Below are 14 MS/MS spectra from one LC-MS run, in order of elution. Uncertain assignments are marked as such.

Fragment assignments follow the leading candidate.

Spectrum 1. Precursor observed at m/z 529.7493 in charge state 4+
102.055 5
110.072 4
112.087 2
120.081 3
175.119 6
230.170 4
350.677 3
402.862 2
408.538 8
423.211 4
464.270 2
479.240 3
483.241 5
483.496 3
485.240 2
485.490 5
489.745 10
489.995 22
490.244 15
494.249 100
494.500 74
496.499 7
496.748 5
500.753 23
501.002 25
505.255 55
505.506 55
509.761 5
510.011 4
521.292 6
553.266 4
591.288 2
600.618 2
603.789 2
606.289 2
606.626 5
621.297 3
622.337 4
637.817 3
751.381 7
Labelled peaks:
m/z 175.12: y_1
m/z 464.27: b_2
m/z 521.29: b_3
m/z 622.34: b_4
m/z 751.38: b_5
m/z 637.82: b_9++
m/z 505.26: prec-H3PO4++++
m/z 102.06: imm. E
m/z 110.07: imm. H
m/z 112.09: imm. R-NH3
m/z 120.08: imm. F
m/z 230.17: tag ion
m/z 505.51: prec-H3PO4++++ iso1
Peptide candidates:
1) (tmt)-SFGTETHRENTS(ph)RER (tentative, 60%)
2) (tmt)-SFGTETHRENT(ph)SRER (speculative, 25%)
These differ only in where the modification sits.
Species: Mus musculus

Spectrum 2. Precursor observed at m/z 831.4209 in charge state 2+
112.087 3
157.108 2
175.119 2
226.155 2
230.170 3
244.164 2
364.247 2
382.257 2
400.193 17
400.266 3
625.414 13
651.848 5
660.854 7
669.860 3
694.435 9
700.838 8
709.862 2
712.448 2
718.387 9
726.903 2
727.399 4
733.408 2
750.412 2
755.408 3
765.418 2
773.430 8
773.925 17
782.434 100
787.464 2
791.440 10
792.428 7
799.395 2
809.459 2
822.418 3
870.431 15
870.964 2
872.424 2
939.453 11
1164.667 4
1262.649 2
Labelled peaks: no assignments
Peptide candidates: no reliable match

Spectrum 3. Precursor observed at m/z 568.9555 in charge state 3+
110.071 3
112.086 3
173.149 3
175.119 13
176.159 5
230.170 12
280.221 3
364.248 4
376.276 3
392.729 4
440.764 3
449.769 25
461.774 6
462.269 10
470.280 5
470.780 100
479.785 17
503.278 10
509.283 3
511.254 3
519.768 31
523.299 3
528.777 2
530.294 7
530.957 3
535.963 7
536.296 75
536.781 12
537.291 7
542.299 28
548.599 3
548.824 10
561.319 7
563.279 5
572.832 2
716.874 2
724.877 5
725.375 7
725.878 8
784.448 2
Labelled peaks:
m/z 175.12: y_1
m/z 364.25: b_3-H3PO4++
m/z 523.30: b_6-H3PO4++
m/z 572.83: b_7-H3PO4++
m/z 716.87: b_11-H3PO4++
m/z 536.30: prec-H3PO4+++
m/z 563.28: prec-NH3+++
m/z 112.09: imm. R-NH3
m/z 230.17: tag ion
Peptide candidates:
1) (tmt)-K(tmt)AS(ph)C(cam)SAVGSGSR (fair, 75%)
2) (tmt)-K(tmt)ASC(cam)S(ph)AVGSGSR (speculative, 10%)
These differ only in where the modification sits.
Species: Mus musculus

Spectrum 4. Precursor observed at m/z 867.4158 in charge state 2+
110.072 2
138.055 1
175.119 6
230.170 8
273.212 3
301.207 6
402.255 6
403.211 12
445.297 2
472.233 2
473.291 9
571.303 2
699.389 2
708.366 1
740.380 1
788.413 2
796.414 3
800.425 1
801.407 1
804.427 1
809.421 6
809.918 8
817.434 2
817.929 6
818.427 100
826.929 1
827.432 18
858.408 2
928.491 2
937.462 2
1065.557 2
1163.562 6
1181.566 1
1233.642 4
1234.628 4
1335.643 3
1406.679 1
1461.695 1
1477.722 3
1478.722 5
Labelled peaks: no assignments
Peptide candidates: unknown

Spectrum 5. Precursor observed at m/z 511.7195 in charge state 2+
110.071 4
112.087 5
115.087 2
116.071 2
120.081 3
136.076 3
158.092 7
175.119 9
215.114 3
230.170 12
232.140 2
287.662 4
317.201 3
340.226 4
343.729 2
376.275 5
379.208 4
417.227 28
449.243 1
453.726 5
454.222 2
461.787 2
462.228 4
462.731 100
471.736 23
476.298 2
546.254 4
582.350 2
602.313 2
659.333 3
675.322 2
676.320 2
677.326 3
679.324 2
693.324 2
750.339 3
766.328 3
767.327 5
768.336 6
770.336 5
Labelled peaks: no assignments
Peptide candidates: not identified

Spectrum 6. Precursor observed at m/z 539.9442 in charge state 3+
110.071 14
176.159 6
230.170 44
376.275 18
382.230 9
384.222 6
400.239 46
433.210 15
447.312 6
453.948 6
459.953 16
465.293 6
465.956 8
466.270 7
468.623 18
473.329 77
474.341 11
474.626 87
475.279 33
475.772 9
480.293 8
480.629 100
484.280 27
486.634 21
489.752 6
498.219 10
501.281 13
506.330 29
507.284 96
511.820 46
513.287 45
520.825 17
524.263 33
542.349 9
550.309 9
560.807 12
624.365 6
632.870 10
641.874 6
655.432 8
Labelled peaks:
m/z 376.28: y_1
m/z 473.33: y_2
m/z 560.81: y_7++
m/z 498.22: b_2
m/z 433.21: b_5++
m/z 489.75: b_6++
m/z 542.35: y_3-H3PO4
m/z 655.43: y_4-H3PO4
m/z 511.82: y_7-H3PO4++
m/z 400.24: b_2-H3PO4
m/z 384.22: b_5-H3PO4++
m/z 524.26: b_7-H3PO4++
m/z 507.28: prec-H3PO4+++
m/z 230.17: tag ion
Peptide candidates:
1) (tmt)-TS(ph)PNRLS(ph)PK(tmt) (good, 95%)
2) (tmt)-T(ph)SPNRLS(ph)PK(tmt) (speculative, 5%)
These differ only in where the modification sits.
Chemical formula: C58[13C]8H116N16[15N]2O24P2; Explained intensity: 45%; Species: Mus musculus

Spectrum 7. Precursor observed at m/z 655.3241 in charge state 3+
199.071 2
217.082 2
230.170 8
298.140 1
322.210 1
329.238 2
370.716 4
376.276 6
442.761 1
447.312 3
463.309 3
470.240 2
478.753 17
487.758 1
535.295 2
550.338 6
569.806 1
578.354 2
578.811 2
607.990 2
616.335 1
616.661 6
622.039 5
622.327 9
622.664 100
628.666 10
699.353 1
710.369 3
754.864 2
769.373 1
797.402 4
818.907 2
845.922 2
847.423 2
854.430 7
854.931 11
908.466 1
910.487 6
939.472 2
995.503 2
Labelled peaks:
m/z 376.28: y_1
m/z 463.31: y_2
m/z 550.34: y_3
m/z 710.37: y_4
m/z 797.40: y_5
m/z 910.49: y_6
m/z 699.35: y_10++
m/z 329.24: b_1
m/z 769.37: y_12-H3PO4++
m/z 370.72: b_5-H3PO4++
m/z 478.75: b_7-H3PO4++
m/z 535.30: b_8-H3PO4++
m/z 578.81: b_9-H3PO4++
m/z 622.66: prec-H3PO4+++
m/z 199.07: int DT-H2O
m/z 217.08: int DT
m/z 230.17: tag ion
Peptide candidates:
1) (tmt)-VAS(ph)RDTDLSC(cam)SSK(tmt) (fair, 70%)
2) (tmt)-VASRDT(ph)DLSC(cam)SSK(tmt) (speculative, 25%)
These differ only in where the modification sits.
Species: Mus musculus

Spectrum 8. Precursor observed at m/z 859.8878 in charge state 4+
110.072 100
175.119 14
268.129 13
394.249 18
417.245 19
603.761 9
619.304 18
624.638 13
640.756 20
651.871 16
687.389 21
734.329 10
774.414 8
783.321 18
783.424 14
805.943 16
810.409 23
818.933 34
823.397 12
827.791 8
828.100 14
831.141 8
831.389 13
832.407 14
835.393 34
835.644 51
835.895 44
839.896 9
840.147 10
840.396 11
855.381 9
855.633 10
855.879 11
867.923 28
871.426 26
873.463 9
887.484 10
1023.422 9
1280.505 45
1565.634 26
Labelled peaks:
m/z 175.12: y_1
m/z 417.25: y_3
m/z 619.30: y_5
m/z 734.33: y_6
m/z 1023.42: y_9
m/z 1280.51: y_11
m/z 640.76: y_11++
m/z 1565.63: y_14
m/z 783.32: y_14++
m/z 832.41: b_11++
m/z 867.92: b_12++
m/z 624.64: b_13+++
m/z 394.25: b_3-H3PO4++
m/z 823.40: b_11-H2O++
m/z 818.93: b_12-H3PO4++
m/z 835.39: prec-H3PO4++++
m/z 855.38: prec-H2O++++
m/z 855.63: prec-NH3++++
m/z 110.07: imm. H
m/z 835.64: prec-H3PO4++++ iso1
m/z 835.90: prec-H3PO4++++ iso2
m/z 855.88: prec-NH3++++ iso1
Peptide candidates:
1) (tmt)-MK(tmt)S(ph)SSSVTTSEAHPSTPC(cam)SSDDSDLER (tentative, 50%)
2) (tmt)-MK(tmt)SSS(ph)SVTTSEAHPSTPC(cam)SSDDSDLER (speculative, 10%)
3) (tmt)-MK(tmt)SS(ph)SSVTTSEAHPSTPC(cam)SSDDSDLER (speculative, 10%)
4) (tmt)-MK(tmt)SSSS(ph)VTTSEAHPSTPC(cam)SSDDSDLER (speculative, 10%)
These differ only in where the modification sits.

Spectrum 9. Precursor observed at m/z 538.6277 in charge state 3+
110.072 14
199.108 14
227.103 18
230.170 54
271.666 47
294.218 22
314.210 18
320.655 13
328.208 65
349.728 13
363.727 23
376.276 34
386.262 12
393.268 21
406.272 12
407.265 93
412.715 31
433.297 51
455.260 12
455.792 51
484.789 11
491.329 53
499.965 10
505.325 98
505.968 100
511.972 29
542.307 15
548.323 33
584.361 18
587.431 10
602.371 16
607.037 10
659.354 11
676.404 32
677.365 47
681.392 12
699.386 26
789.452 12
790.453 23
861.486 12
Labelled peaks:
m/z 376.28: y_1
m/z 433.30: y_2
m/z 548.32: y_3
m/z 677.37: y_4
m/z 790.45: y_5
m/z 861.49: y_6
m/z 320.66: b_3++
m/z 412.72: b_5++
m/z 659.35: y_4-H2O
m/z 271.67: b_3-H3PO4++
m/z 328.21: b_4-H3PO4++
m/z 363.73: b_5-H3PO4++
m/z 484.79: b_7-H3PO4++
m/z 542.31: b_8-H3PO4++
m/z 505.97: prec-H3PO4+++
m/z 230.17: tag ion
Peptide candidates:
1) (tmt)-RSS(ph)LAIEDGK(tmt) (fair, 75%)
2) (tmt)-RS(ph)SLAIEDGK(tmt) (speculative, 20%)
These differ only in where the modification sits.
Species: Mus musculus

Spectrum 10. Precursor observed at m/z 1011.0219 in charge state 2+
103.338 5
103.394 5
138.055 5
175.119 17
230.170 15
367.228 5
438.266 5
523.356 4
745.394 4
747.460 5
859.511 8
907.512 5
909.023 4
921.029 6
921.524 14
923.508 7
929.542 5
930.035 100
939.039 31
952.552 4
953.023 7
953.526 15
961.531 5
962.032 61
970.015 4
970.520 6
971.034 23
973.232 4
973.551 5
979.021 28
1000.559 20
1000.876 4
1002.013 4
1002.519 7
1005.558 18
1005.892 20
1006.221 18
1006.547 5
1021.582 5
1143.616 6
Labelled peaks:
m/z 175.12: y_1
m/z 1000.56: y_9
m/z 367.23: b_1
m/z 438.27: b_2
m/z 923.51: b_6-H3PO4
m/z 523.36: a_3
m/z 962.03: prec-H3PO4++
m/z 979.02: prec-CH4SO++
m/z 1002.01: prec-H2O++
m/z 1002.52: prec-NH3++
m/z 230.17: tag ion
Peptide candidates:
1) (tmt)-HAIM(ox)RS(ph)PQMVSAIVR (good, 85%)
Chemical formula: C80[13C]4H147N25[15N]O25PS2; Explained intensity: 33%; Species: Mus musculus

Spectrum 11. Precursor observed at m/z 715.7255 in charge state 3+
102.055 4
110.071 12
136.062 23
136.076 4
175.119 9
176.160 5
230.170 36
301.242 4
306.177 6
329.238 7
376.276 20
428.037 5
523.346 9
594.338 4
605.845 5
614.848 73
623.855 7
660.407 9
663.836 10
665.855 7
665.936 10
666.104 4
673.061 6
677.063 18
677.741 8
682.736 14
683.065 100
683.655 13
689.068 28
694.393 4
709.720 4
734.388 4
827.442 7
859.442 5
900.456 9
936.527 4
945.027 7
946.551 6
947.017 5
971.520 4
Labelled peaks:
m/z 376.28: y_1
m/z 523.35: y_2
m/z 660.41: y_3
m/z 665.94: y_7++
m/z 594.34: b_7-H3PO4++
m/z 694.39: b_9-H3PO4++
m/z 734.39: b_9-H2O++
m/z 683.07: prec-H3PO4+++
m/z 709.72: prec-H2O+++
m/z 102.06: imm. E
m/z 110.07: imm. H
m/z 230.17: tag ion
Peptide candidates:
1) (tmt)-S(ph)SSEDK(tmt)ITVHFK(tmt) (tentative, 40%)
2) (tmt)-SS(ph)SEDK(tmt)ITVHFK(tmt) (speculative, 25%)
3) (tmt)-SSS(ph)EDK(tmt)ITVHFK(tmt) (speculative, 20%)
These differ only in where the modification sits.
Species: Mus musculus

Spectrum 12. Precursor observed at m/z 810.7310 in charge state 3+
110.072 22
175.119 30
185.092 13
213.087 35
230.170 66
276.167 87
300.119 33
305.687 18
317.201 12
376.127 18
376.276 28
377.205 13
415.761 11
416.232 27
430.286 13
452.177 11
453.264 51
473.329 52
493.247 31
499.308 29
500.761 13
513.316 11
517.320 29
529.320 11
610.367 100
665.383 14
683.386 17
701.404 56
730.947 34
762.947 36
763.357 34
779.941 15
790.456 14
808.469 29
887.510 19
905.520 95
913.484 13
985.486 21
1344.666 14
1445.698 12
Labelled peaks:
m/z 175.12: y_1
m/z 513.32: y_4
m/z 610.37: y_5
m/z 305.69: y_5++
m/z 808.47: y_7
m/z 905.52: y_8
m/z 453.26: y_8++
m/z 317.20: b_1
m/z 430.29: b_2
m/z 517.32: b_3
m/z 701.40: b_5
m/z 913.48: b_7
m/z 790.46: y_7-H2O
m/z 887.51: y_8-H2O
m/z 499.31: b_3-H2O
m/z 185.09: int SP
m/z 213.09: int PD
m/z 300.12: int SPD
m/z 230.17: tag ion
Peptide candidates:
1) (tmt)-SLSPSPDSS(ph)TAADPPTPPQLR (tentative, 40%)
2) (tmt)-SLSPSPDSSTAADPPT(ph)PPQLR (speculative, 25%)
3) (tmt)-SLSPSPDSST(ph)AADPPTPPQLR (speculative, 25%)
4) (tmt)-SLSPSPDS(ph)STAADPPTPPQLR (speculative, 10%)
These differ only in where the modification sits.
Species: Mus musculus

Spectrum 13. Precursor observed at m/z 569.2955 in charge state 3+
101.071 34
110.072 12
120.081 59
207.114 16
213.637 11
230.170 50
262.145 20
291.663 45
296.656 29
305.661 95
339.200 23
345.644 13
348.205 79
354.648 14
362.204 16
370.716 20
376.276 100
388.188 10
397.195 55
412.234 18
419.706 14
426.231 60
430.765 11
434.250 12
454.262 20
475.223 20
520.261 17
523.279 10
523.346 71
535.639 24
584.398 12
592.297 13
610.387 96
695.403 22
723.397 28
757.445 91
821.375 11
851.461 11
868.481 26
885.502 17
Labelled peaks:
m/z 376.28: y_1
m/z 523.35: y_2
m/z 610.39: y_3
m/z 757.45: y_4
m/z 885.50: y_5
m/z 454.26: b_2
m/z 354.65: b_4++
m/z 821.38: b_5
m/z 475.22: b_6++
m/z 370.72: y_4-NH3++
m/z 868.48: y_5-NH3
m/z 434.25: y_5-H2O++
m/z 523.28: b_3-H3PO4
m/z 262.15: b_3-H3PO4++
m/z 305.66: b_4-H3PO4++
m/z 345.64: b_4-H2O++
m/z 723.40: b_5-H3PO4
m/z 362.20: b_5-H3PO4++
m/z 851.46: b_6-H3PO4
m/z 426.23: b_6-H3PO4++
m/z 101.07: imm. Q
m/z 110.07: imm. H
m/z 120.08: imm. F
m/z 230.17: tag ion
Peptide candidates:
1) (tmt)-SHS(ph)SIQFSFK(tmt) (good, 90%)
2) (tmt)-S(ph)HSSIQFSFK(tmt) (speculative, 10%)
These differ only in where the modification sits.
Chemical formula: C69[13C]8H119N16[15N]2O23P; Explained intensity: 70%; Species: Mus musculus

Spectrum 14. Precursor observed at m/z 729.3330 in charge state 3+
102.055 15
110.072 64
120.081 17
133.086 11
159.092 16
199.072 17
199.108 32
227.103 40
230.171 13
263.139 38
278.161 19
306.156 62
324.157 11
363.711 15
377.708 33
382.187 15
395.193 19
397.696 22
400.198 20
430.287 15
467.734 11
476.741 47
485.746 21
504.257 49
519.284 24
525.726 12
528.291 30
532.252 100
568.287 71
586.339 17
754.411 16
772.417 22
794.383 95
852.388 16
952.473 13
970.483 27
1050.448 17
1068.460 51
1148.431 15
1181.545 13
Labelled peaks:
m/z 263.14: y_2
m/z 400.20: y_3
m/z 568.29: y_5
m/z 794.38: y_7
m/z 397.70: y_7++
m/z 430.29: b_2
m/z 382.19: y_3-H2O
m/z 586.34: b_4-H3PO4
m/z 772.42: b_5-H3PO4
m/z 852.39: b_5-H2O
m/z 1068.46: b_7-H3PO4
m/z 1148.43: b_7-H2O
m/z 1181.55: b_8-H3PO4
m/z 199.11: int PE-CO
m/z 227.10: int PE
m/z 306.16: int PAH
m/z 324.16: int PEP
m/z 395.19: int PEPA
m/z 532.25: int PEPAH
m/z 102.06: imm. E
m/z 110.07: imm. H
m/z 120.08: imm. F
m/z 159.09: imm. W
m/z 230.17: tag ion
Peptide candidates:
1) (tmt)-LSS(ph)SWES(ph)LLPEPAHPF (fair, 80%)
2) (tmt)-LSSS(ph)WES(ph)LLPEPAHPF (speculative, 15%)
These differ only in where the modification sits.
Species: Mus musculus

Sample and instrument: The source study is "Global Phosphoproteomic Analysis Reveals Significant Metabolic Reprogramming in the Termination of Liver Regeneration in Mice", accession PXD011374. The biological source of the sample is Mus musculus. The study maps protein phosphorylation in mouse liver at day 5 after partial hepatectomy, the termination phase of liver regeneration. It compares this with control liver. Samples were TMT-labelled and pooled, fractionated by high-pH reverse-phase chromatography, and phosphopeptides were enriched before LC-MS/MS. Recorded for this sample: material: liver; extract: phosphopeptides (IMAC enrichment). Proteins were cut into peptides with trypsin. These are HCD spectra acquired on Q Exactive Plus.